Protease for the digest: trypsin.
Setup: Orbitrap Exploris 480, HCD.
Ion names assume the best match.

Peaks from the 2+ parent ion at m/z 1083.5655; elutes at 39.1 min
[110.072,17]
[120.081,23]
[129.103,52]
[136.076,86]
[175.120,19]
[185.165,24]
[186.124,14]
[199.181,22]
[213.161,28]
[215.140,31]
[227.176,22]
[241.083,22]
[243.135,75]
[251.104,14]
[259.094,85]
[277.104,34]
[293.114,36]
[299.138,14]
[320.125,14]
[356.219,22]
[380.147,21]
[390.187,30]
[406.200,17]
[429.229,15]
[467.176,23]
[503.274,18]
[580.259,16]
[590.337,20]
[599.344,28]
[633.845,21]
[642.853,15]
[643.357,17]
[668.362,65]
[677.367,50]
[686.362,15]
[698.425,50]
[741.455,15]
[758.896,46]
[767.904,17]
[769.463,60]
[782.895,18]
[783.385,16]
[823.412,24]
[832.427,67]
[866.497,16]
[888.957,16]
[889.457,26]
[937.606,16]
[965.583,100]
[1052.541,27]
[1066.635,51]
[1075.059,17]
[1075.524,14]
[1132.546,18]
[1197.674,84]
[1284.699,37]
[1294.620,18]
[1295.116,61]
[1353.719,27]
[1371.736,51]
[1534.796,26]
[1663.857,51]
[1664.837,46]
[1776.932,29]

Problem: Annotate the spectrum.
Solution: y(2) +EE at 277.104, y(3) +L at 390.187, y(4) +L at 503.274, b(2) +VL at 213.161, b(4) +DT at 429.229, b(6) +LR at 698.425, b(7) +A at 769.463, b(8) +P at 866.497, b(9) +V at 965.583, b(10) +T at 1066.635, b(11) +M at 1197.674, b(11)^2+ at 599.344, b(12) +S at 1284.699, b(12)^2+ at 642.853, b(13) +S at 1371.736, b(13)^2+ at 686.362, b(14) +Y at 1534.796, b(14)^2+ at 767.904, b(15) +E at 1663.857, b(15)^2+ at 832.427, b(16) +L at 1776.932, b(16)^2+ at 888.957, y(2)-H2O at 259.094, b(11)-H2O^2+ at 590.337, b(12)-H2O^2+ at 633.845, b(13)-H2O at 1353.719, b(13)-H2O^2+ at 677.367, b(14)-H2O^2+ at 758.896, b(15)-H2O^2+ at 823.412, a(2) at 185.165, precursor-NH3^2+ at 1075.059, internal LL-CO at 199.181, internal TL at 215.140, internal LL at 227.176, internal EL at 243.135, internal SY at 251.104, internal YE at 293.114, internal ELL at 356.219, internal SYE at 380.147, internal YEL at 406.200, internal SSYE at 467.176, Y immonium at 136.076, b(12)^2+ isotope at 643.357, b(16)^2+ isotope at 889.457

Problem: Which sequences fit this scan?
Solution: VLDTLRAPVTMSSYELLEE
Confidence in the match: very high

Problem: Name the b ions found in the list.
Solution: b2, b4, b6, b7, b8, b9, b10, b11, b12, b13, b14, b15 and b16.

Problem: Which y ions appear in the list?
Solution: y2, y3 and y4.

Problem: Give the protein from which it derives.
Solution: pyridoxal kinase (DVU_0769, Q72E10, Nitratidesulfovibrio vulgaris), residues 274 to 292.